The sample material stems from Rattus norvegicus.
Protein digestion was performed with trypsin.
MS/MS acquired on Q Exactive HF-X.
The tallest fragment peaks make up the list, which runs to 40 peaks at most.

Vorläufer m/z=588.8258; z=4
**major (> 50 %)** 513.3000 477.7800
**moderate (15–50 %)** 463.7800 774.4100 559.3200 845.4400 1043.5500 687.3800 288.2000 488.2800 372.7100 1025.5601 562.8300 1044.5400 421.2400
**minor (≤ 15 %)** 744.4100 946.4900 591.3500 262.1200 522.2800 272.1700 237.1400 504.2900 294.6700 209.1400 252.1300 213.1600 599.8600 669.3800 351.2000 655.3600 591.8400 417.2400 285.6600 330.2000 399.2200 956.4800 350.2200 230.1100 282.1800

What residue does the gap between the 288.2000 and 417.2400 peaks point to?
Taking the difference yields 129.0400, in agreement with glutamate (E), residue mass 129.0426.

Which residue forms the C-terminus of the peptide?
R (arginine).

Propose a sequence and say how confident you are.
HVIHTVGPIAVGQPTASQAAELR
Reliability: 0.99

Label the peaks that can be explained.
ion	m/z
b(10)^2+	513.3000
b(9)^2+	477.7800
y(7)	774.4100
y(5)	559.3200
y(8)	845.4400
y(10)	1043.5500
b(6)	687.3800
y(2)	288.2000
y(4)	488.2800
b(7)^2+	372.7100
b(11)^2+	562.8300
b(8)^2+	421.2400
b(7)	744.4100
y(9)	946.4900
b(12)^2+	591.3500
y(10)^2+	522.2800
b(10)-H2O^2+	504.2900
b(5)^2+	294.6700
a(2)	209.1400
int. VI	213.1600
b(6)-H2O	669.3800
b(13)^2+	655.3600
y(3)	417.2400
b(5)-H2O^2+	285.6600
b(3)	350.2200
int. PIA	282.1800

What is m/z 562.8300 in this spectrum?
m/z 562.8300 corresponds to b(11)^2+, i.e. the first 11 residues (HVIHTVGPIAV), charge 2+.

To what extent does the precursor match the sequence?
The m/z should be 588.8250 in theory, so the error is +1.3 ppm.

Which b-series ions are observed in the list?
b3, b5, b6, b7, b8, b9, b10, b11, b12 and b13.

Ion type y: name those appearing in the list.
y2, y3, y4, y5, y7, y8, y9 and y10.